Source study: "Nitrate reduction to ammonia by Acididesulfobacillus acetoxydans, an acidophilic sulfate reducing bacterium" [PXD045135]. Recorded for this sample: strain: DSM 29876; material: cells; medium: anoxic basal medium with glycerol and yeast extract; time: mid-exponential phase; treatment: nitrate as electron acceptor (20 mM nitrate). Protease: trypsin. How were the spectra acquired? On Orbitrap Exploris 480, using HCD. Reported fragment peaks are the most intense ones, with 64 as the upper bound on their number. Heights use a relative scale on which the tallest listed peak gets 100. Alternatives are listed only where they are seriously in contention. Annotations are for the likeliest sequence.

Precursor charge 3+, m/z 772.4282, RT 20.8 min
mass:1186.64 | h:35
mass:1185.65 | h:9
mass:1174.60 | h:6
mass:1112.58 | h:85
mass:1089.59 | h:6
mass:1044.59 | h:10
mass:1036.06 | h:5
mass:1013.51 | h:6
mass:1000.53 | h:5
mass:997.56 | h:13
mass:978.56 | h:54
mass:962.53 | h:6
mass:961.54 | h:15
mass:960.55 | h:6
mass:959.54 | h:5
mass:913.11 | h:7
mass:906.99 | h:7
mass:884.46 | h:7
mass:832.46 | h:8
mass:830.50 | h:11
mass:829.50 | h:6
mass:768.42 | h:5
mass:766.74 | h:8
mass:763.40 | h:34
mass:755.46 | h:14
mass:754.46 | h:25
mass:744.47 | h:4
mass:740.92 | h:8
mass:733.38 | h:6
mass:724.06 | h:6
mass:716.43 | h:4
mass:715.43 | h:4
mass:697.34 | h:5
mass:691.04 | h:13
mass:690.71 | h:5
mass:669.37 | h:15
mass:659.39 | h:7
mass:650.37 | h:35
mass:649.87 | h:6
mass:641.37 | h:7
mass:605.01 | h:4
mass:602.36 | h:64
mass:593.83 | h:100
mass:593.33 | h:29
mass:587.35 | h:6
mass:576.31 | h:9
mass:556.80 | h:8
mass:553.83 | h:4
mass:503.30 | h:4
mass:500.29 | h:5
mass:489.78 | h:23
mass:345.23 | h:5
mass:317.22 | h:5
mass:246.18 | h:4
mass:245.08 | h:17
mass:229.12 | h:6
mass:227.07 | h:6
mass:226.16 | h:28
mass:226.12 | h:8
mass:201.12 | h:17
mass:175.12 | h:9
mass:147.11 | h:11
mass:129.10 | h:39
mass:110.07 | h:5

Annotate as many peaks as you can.
1112.58 (b10), 602.36 (y10++), 978.56 (y8), 129.10 (y1-H2O), 226.16 (PK internal), 489.78 (y8++), 201.12 (a2), 669.37 (b12++), 961.54 (y8-NH3), 997.56 (b9), 147.11 (y1), 556.80 (b10++), 766.74 (precursor-NH3+++), 906.99 (b16++), 733.38 (PLQHWA internal), 229.12 (b2), 768.42 (y6), 110.07 (Imm-H), 317.22 (y3), 553.83 (y9++), 503.30 (y4), 246.18 (y2)

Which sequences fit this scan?
* DIGEALRNKDPKPLQHWAVK - very high, 99%

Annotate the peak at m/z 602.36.
It is y10++ at m/z 602.36: the last 10 residues (PKPLQHWAVK), charge 2+.

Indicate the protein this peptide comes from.
Dihydropteroate synthase, DHPS (DEACI_1300, A0A8S0XC08), residues 14 to 33.

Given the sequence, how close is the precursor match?
Computed m/z 772.4255, giving +3.5 ppm error.

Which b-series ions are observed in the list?
b2, b9, b10, b12 and b16.